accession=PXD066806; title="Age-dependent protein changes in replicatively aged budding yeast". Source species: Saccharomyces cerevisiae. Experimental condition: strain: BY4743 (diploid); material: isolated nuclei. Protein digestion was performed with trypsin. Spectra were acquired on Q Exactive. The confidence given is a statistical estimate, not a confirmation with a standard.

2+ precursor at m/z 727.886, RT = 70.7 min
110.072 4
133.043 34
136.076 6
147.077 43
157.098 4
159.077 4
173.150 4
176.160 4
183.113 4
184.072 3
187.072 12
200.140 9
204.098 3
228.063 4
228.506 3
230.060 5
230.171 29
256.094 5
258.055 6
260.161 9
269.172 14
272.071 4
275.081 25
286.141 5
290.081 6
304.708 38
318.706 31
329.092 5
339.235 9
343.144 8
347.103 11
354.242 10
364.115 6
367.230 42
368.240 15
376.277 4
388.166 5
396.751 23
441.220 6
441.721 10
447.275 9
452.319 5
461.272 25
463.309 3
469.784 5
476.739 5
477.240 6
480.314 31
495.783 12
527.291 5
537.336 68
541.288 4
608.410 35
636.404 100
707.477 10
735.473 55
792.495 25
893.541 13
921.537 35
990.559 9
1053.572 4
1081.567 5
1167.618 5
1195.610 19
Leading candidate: (+229.16)-HLGVVGEC(+57.02)NIQ (99%)
Bond coverage: 10 of 10; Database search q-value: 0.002; Source protein: Multifunctional protein URA2 (URA2, P07259); Residues: 701-711; Protein's organism: Saccharomyces cerevisiae; Observed mass: 1453.757 Da; Order not fixed by the main ion series: none
Matched peaks: {"110.072": "H immonium", "133.043": "C(cam) immonium", "147.077": "y1", "157.098": "internal-GV", "159.077": "internal-GE-28", "187.072": "internal-GE", "230.171": "cleaved tag", "260.161": "y2", "272.071": "internal-EC(+57.02)-18", "275.081": "internal-C(+57.02)N", "286.141": "internal-VGE", "290.081": "internal-EC(+57.02)", "329.092": "internal-GEC(+57.02)-18", "339.235": "a1", "347.103": "internal-GEC(+57.02)", "367.230": "b1", "368.240": "b5(2+)", "388.166": "internal-C(+57.02)NI", "396.751": "b6(2+)", "452.319": "a2", "461.272": "b7(2+)", "480.314": "b2", "537.336": "b3", "541.288": "b8(2+)", "608.410": "a4", "636.404": "b4", "707.477": "a5", "735.473": "b5", "792.495": "b6", "893.541": "a7", "921.537": "b7", "1053.572": "a8", "1081.567": "b8", "1167.618": "a9", "1195.610": "b9"}